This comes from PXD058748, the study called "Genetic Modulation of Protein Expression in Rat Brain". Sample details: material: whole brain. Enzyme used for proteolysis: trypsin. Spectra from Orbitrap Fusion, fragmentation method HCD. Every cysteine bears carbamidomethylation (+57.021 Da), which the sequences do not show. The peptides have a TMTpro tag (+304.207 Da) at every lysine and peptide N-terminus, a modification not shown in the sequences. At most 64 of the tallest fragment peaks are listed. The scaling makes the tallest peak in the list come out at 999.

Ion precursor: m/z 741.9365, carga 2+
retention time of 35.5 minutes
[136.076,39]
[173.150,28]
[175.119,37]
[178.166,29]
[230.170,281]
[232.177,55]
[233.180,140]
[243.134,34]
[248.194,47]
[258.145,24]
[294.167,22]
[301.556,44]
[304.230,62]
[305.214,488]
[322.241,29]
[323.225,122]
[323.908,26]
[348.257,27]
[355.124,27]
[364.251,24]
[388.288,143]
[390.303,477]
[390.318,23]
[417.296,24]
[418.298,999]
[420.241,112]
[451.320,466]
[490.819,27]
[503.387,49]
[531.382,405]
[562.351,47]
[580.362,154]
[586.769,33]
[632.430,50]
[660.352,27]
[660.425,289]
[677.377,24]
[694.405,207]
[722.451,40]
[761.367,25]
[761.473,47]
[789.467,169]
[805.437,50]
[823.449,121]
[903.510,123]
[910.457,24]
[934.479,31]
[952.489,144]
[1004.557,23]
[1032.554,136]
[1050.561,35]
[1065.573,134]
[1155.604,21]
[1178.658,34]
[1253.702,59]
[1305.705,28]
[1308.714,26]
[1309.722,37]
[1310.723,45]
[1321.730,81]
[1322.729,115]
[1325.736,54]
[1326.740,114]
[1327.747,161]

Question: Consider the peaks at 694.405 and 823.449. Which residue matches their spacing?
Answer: The two peaks differ by 129.044; this matches glutamate (E), residue mass 129.043.

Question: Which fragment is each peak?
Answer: {"451.320": "y1", "580.362": "y2", "694.405": "y3", "823.449": "y4", "952.489": "y5", "1065.573": "y6", "418.298": "b1", "531.382": "b2", "660.425": "b3", "789.467": "b4", "903.510": "b5", "1032.554": "b6", "562.351": "y2-H2O", "677.377": "y3-NH3", "805.437": "y4-H2O", "934.479": "y5-H2O", "390.303": "a1", "503.387": "a2", "632.430": "a3", "761.473": "a4", "1004.557": "a6", "243.134": "internal IE", "305.214": "tag ion"}

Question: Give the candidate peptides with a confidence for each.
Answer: LIEENEK, very high

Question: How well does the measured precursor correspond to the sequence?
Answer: From the calculated m/z, 741.9366, an error of -0.1 ppm follows.